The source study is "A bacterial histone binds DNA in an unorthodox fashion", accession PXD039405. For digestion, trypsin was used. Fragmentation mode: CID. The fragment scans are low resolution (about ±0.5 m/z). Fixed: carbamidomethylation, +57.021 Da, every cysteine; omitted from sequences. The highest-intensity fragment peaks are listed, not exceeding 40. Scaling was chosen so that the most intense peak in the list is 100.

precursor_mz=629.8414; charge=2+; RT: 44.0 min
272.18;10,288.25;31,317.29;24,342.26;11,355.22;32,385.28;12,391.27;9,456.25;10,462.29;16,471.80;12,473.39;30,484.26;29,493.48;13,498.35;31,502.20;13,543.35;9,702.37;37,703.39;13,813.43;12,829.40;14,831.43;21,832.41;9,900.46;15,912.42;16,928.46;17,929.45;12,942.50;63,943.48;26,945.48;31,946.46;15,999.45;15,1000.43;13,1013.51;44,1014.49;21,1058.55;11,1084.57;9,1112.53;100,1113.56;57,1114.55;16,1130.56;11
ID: ISLNENRDAVK
Match confidence: firm, 99%
Modifications: none | Calculated monoisotopic mass: 1257.6677 Da | Matched intensity: 63% | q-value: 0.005 | Protein match: Ethanolamine utilization protein EutJ (B9G79_02545, A0A1Z3N4X3) | Position in protein: 343-353 | Protein's organism: Bdellovibrio bacteriovorus | Measured neutral mass: 1257.668 Da | Residues the ladder does not order: I1-S2, N6-D8
Interpreted peaks:
272.18;10 [unknown],288.25;31 [unknown],317.29;24 [y3],342.26;11 [unknown],355.22;32 [unknown],385.28;12 [unknown],391.27;9 [unknown],456.25;10 [unknown],462.29;16 [unknown],471.80;12 [b8++],473.39;30 [y8++],484.26;29 [unknown],493.48;13 [unknown],498.35;31 [unknown],502.20;13 [unknown],543.35;9 [unknown],702.37;37 [y6],703.39;13 [y6 isotope],813.43;12 [y7-H2O],829.40;14 [unknown],831.43;21 [y7],832.41;9 [y7 isotope],900.46;15 [unknown],912.42;16 [unknown],928.46;17 [y8-NH3],929.45;12 [y8-NH3 isotope],942.50;63 [b8],943.48;26 [b8 isotope],945.48;31 [y8],946.46;15 [y8 isotope],999.45;15 [unknown],1000.43;13 [unknown],1013.51;44 [b9],1014.49;21 [b9 isotope],1058.55;11 [y9],1084.57;9 [a10],1112.53;100 [b10],1113.56;57 [b10 isotope],1114.55;16 [unknown],1130.56;11 [unknown]